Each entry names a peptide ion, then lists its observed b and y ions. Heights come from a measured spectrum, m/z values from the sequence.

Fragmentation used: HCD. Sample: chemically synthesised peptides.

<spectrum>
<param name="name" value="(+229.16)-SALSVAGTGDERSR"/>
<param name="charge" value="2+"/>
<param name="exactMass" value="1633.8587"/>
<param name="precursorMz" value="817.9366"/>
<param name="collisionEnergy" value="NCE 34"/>
<mz>175.1190 262.1510 317.2022 388.2393 418.2521 501.3234 547.2947 588.3555 659.8391 719.3431 730.8807 758.4610 815.4824 877.4122 916.5301 948.4493 1047.5178 1088.5785 1134.5498 1217.6211 1460.7543</mz>
<relInt>0.27 0.13 0.27 0.32 0.26 0.37 1.00 0.32 0.07 0.05 0.48 0.30 0.08 0.08 0.07 0.09 0.05 0.63 0.08 0.06 0.05</relInt>
<ion>"y1" "y2" "b1" "b2" "y3" "b3" "y4" "b4" "y13²⁺" "y6" "b13²⁺" "b6" "b7" "y8" "b8" "y9" "y10" "b10" "y11" "b11" "b13"</ion>
</spectrum>

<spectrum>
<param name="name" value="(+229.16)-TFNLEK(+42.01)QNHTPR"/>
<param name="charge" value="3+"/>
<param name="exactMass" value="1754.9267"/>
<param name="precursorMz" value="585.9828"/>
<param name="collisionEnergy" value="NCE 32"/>
<mz>175.1190 255.6428 272.1717 312.6642 331.2179 373.2194 376.6935 461.7463 478.2863 510.2783 582.8096 592.3292 624.3212 692.3646 705.4133 742.8884 752.3798 791.4148 834.4559 922.4854 1004.5614 1051.5280 1132.6200 1246.6630</mz>
<relInt>0.24 0.14 0.74 0.10 0.12 0.53 0.04 0.22 0.23 0.39 0.08 1.00 0.57 0.15 0.49 0.13 0.45 0.07 0.77 0.32 0.19 0.14 0.06 0.08</relInt>
<ion>"y1" "y4²⁺" "y2" "y5²⁺" "b1" "y3" "y6²⁺" "y7²⁺" "b2" "y4" "y9²⁺" "b3" "y5" "b9²⁺" "b4" "b10²⁺" "y6" "b11²⁺" "b5" "y7" "b6" "y8" "b7" "b8"</ion>
</spectrum>

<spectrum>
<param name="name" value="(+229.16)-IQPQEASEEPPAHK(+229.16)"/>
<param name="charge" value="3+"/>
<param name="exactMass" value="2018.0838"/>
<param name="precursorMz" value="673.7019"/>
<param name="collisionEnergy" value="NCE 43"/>
<mz>257.1710 292.6895 341.2159 343.2543 376.2757 389.7423 471.3128 513.3347 568.3656 584.3718 681.4245 696.4242 778.4773 825.4668 896.5039 983.5359 1112.5785 1241.6211</mz>
<relInt>0.46 0.14 0.38 0.35 0.56 0.38 1.00 0.35 0.02 0.18 0.30 0.14 0.16 0.13 0.06 0.04 0.05 0.03</relInt>
<ion>"y2²⁺" "y3²⁺" "y4²⁺" "b1" "y1" "y5²⁺" "b2" "y2" "b3" "y3" "y4" "b4" "y5" "b5" "b6" "b7" "b8" "b9"</ion>
</spectrum>

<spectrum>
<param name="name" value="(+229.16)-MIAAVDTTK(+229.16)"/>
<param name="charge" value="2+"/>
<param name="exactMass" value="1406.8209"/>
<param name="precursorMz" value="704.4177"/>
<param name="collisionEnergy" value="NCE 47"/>
<mz>361.2107 376.2757 474.2948 477.3234 545.3318 578.3711 616.3690 693.3980 715.4374 830.4644 863.5035 934.5406</mz>
<relInt>1.00 0.40 0.46 0.16 0.48 0.18 0.29 0.09 0.05 0.12 0.02 0.04</relInt>
<ion>"b1" "y1" "b2" "y2" "b3" "y3" "b4" "y4" "b5" "b6" "y6" "y7"</ion>
</spectrum>

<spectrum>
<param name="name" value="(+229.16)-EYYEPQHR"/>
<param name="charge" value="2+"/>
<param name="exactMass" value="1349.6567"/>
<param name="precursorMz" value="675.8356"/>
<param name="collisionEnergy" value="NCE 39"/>
<mz>175.1190 312.1779 359.2128 522.2761 537.2892 666.3318 685.3395 814.3821 829.3951 992.4584 1039.4934</mz>
<relInt>0.97 0.09 0.56 0.42 1.00 0.10 0.31 0.97 0.14 0.30 0.25</relInt>
<ion>"y1" "y2" "b1" "b2" "y4" "y5" "b3" "b4" "y6" "y7" "b6"</ion>
</spectrum>

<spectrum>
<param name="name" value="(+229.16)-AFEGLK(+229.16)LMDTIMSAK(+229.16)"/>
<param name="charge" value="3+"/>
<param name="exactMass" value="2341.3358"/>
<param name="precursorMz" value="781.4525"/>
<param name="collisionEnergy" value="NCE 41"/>
<mz>301.2073 376.2757 447.3128 448.2757 534.3448 552.8445 577.3184 609.3865 634.3398 665.3854 674.9068 732.4203 747.4238 778.4694 782.9441 839.4861 879.5171 883.5197 948.0410 994.5441 1104.6818 1125.5845 1238.6686</mz>
<relInt>0.43 0.64 0.28 0.19 0.42 0.37 0.28 0.21 0.19 0.48 0.08 1.00 0.25 0.16 0.25 0.16 0.30 0.11 0.08 0.13 0.08 0.08 0.09</relInt>
<ion>"b1" "y1" "y2" "b2" "y3" "b6²⁺" "b3" "b7²⁺" "b4" "y4" "b8²⁺" "b9²⁺" "b5" "y5" "b10²⁺" "b11²⁺" "y6" "y12²⁺" "y13²⁺" "y7" "b6" "y8" "y9"</ion>
</spectrum>

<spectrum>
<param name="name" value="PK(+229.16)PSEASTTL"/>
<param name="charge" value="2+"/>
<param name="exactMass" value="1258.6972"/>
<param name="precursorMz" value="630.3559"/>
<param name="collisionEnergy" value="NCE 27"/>
<mz>233.1496 334.1973 384.7263 420.2448 455.3179 463.7609 492.2664 514.2847 564.8085 639.4027 768.4453 805.3938 839.4824 926.5145 1027.5621</mz>
<relInt>0.43 0.14 0.10 0.31 1.00 0.40 0.10 0.77 0.91 0.08 0.20 0.66 0.35 0.34 0.26</relInt>
<ion>"y2" "y3" "b5²⁺" "b6²⁺" "b2" "b7²⁺" "y5" "b8²⁺" "b9²⁺" "b4" "b5" "y8" "b6" "b7" "b8"</ion>
</spectrum>

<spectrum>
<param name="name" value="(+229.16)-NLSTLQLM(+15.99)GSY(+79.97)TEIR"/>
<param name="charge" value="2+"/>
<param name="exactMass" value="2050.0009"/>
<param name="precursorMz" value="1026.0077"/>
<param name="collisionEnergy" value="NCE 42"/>
<mz>175.1190 288.2030 344.2131 417.2456 457.2972 518.2933 544.3292 645.3769 758.4610 761.3229 848.3550 886.5195 905.3765 999.6036</mz>
<relInt>0.56 0.59 1.00 0.15 0.39 0.08 0.37 0.43 0.34 0.07 0.05 0.37 0.17 0.10</relInt>
<ion>"y1" "y2" "b1" "y3" "b2" "y4" "b3" "b4" "b5" "y5" "y6" "b6" "y7" "b7"</ion>
</spectrum>